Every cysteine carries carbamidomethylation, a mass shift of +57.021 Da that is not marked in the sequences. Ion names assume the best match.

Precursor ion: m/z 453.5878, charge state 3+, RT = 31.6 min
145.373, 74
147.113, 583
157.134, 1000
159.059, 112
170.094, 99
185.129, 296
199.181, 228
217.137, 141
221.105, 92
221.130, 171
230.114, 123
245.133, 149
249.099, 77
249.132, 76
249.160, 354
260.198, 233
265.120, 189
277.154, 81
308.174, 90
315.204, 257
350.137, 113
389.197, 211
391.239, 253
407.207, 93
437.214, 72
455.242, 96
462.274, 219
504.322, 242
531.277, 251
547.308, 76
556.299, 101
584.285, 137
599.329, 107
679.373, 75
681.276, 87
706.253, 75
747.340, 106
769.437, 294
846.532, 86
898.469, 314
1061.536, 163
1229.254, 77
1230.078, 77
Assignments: a2 at 157.134, y1 at 147.113, int IY-CO at 249.160, y8 at 898.469, b2 at 185.129, y7 at 769.437, y3 at 315.204, y9++ at 531.277, y4 at 462.274, y9 at 1061.536, int YEG at 350.137, y5 at 599.329, int GLHF at 455.242, int GLH at 308.174, int IY at 277.154, int EGLH at 437.214
Proposed sequence: ALIYEGLHFPAK 0.99
PTMs: none
Molecular formula: C66H99N15O16
Calculated mass: 1357.7394 Da
Explained intensity: 55%
Backbone bonds with an ion: 8 of 11
Observed mass: 1357.742 Da
Stretches of unproven order: A1-L2, G6-L7, P10-A11

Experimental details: Sample details: organism: Plasmodium falciparum; strain: NF54; extract: streptavidin pull-down of biotinylated proteins; method: nanoLC-MS/MS Orbitrap Exploris 480 DDA positive mode. Peptides were generated by digestion with trypsin. Method used for fragmentation: HCD.